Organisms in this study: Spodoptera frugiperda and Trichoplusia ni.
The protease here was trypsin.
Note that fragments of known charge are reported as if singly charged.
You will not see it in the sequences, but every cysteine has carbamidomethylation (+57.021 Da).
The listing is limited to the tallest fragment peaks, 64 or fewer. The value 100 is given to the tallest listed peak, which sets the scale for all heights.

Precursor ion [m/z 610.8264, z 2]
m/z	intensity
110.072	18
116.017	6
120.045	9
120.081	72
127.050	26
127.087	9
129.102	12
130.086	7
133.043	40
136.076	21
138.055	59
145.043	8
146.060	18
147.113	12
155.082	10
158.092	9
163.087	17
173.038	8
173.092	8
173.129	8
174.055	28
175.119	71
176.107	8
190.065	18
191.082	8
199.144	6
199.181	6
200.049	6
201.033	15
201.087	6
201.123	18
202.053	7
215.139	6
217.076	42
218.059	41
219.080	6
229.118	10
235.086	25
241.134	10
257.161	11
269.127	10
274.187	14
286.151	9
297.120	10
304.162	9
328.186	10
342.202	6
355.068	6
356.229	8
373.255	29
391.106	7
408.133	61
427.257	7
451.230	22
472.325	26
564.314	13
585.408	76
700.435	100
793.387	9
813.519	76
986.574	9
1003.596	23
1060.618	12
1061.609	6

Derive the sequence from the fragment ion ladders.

Neutral precursor mass: 1219.638 Da, from m/z 610.8264 at charge 2+.

For the y series, read from the C-terminus and start from water plus a proton (19.018):
y1 175.119: +156.101 = R
y2 274.187: +99.068 = V
y3 373.255: +99.068 = V
y4 472.325: +99.070 = V
y5 585.408: +113.083 = L/I
y6 700.435: +115.027 = D
y7 813.519: +113.084 = L/I
y8 1003.596: +190.077 = W(+3.99)
y9 1060.618: +57.022 = G
The last y ion falls 160.03 short of MH+, which corresponds to C(+57.02)

b series, N-terminal end first, starting from the mass of a proton (1.007):
b2 218.059: +217.052 = tentatively C(+57.02) + G, order unknown
b3 408.133: +190.074 = W(+3.99)

Match = CGW[Trp->Kynurenin]LDLVVVR, mass (calc.) = 1219.638 Da. Telling L from I takes more than these masses.

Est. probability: 90%
Peaks accounted for:
m/z 133.043: a1
m/z 158.092: y1-NH3
m/z 175.119: y1
m/z 190.065: a2
m/z 199.144: int(VV)
m/z 200.049: b2-H2O
m/z 201.123: int(LD-CO)
m/z 218.059: b2
m/z 229.118: int(LD)
m/z 257.161: y2-NH3
m/z 274.187: y2
m/z 328.186: int(DLV)
m/z 342.202: int(LDL)
m/z 356.229: y3-NH3
m/z 373.255: y3
m/z 408.133: b3
m/z 427.257: int(DLVV)
m/z 472.325: y4
m/z 585.408: y5
m/z 700.435: y6
m/z 813.519: y7
m/z 986.574: y8-NH3
m/z 1003.596: y8
m/z 1060.618: y9